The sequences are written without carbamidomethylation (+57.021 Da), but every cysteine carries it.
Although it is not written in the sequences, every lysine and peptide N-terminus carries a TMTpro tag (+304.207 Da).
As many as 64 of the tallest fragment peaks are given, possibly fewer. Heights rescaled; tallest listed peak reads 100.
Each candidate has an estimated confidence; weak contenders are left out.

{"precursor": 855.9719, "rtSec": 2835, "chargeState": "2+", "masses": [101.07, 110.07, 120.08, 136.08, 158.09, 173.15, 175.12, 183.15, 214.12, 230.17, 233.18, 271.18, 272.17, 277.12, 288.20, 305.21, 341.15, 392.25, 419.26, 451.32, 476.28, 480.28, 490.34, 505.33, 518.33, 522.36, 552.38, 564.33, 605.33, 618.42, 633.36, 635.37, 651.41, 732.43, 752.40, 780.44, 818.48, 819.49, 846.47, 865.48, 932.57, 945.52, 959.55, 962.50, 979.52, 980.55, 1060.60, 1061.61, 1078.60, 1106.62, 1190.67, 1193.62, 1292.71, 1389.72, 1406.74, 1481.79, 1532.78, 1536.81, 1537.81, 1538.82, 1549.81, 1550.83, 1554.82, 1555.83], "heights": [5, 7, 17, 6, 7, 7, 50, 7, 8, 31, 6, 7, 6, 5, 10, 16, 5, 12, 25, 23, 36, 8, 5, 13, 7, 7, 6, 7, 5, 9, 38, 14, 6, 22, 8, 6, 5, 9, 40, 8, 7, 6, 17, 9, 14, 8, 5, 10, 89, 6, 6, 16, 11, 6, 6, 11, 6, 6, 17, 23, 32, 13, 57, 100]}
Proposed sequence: NVDVNLFESTIR (confidence 99%)
Explained intensity: 46%
Bond coverage: 10 of 11
Protein match: Endoplasmic reticulum mannosyl-oligosaccharide 1,2-alpha-mannosidase (Man1b1, A2AJ15)
Protein's organism: Mus musculus
Neutral mass: 1709.929 Da
Residues whose order the peaks leave open: S9-T10
Fragment ions: y9 1078.60 | y1 175.12 | b5 846.47 | b3 633.36 | y4 476.28 | b1 419.26 | b4 732.43 | b6 959.55 | F immonium 120.08 | intact tag 305.21 | y10 1193.62 | y8 979.52 | y2 288.20 | y8-NH3 962.50 | int(VN) 214.12 | y6 752.40 | y7 865.48 | y1-NH3 158.09 | b2 518.33 | y2-NH3 271.18 | b7 1106.62 | a2 490.34 | y5 605.33 | int(FE) 277.12
Probably mixed in: SLLNSLEEAK/2 at m/z 856.51, with y1 451.32 | b2 505.33 | y2 522.36 | b3 618.42 | y3 651.41 | y4 780.44 | b5 819.49 | b8 1190.67

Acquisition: Sample species: Mus musculus. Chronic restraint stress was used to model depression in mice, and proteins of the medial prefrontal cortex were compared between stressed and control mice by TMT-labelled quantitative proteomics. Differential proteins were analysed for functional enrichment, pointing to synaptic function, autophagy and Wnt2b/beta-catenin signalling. Recorded for this sample: material: medial prefrontal cortex. The protease used was trypsin. Spectra were acquired on Orbitrap Fusion Lumos.